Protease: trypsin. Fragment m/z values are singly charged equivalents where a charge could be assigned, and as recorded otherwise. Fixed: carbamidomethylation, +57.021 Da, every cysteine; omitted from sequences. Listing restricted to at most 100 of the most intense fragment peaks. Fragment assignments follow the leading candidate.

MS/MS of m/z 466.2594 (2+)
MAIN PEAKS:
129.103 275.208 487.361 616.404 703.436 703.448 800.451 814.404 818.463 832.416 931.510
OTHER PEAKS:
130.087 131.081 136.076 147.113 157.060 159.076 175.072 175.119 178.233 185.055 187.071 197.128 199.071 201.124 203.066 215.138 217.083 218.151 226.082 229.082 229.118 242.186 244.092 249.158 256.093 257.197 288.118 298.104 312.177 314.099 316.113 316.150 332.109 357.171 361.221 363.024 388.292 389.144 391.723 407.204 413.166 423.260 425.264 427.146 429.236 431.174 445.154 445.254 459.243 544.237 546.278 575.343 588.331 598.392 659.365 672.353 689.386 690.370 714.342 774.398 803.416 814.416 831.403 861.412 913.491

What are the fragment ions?
147.113 y1 +K, 275.208 y2 +K, 388.292 y3 +L, 487.361 y4 +V, 616.404 y5 +E, 703.436 y6 +S, 818.463 y7 +D, 229.082 b2 +(ac)-AD, 316.113 b3 +S, 445.154 b4 +E, 129.103 y1-H2O, 130.087 y1-NH3, 257.197 y2-H2O, 598.392 y5-H2O, 800.451 y7-H2O, 298.104 b3-H2O, 427.146 b4-H2O, 288.118 a3, 931.510 prec, 175.072 int. DS-CO, 185.055 int. DS-H2O, 199.071 int. SE-H2O, 201.124 int. EV-CO, 203.066 int. DS, 217.083 int. SE, 229.118 int. EV, 242.186 int. LK, 314.099 int. DSE-H2O, 316.150 int. SEV, 332.109 int. DSE, 429.236 int. SEVL

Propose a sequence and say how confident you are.
(ac)-ADSEVLKK (confidence 0.99)

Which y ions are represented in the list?
y1, y2, y3, y4, y5, y6 and y7.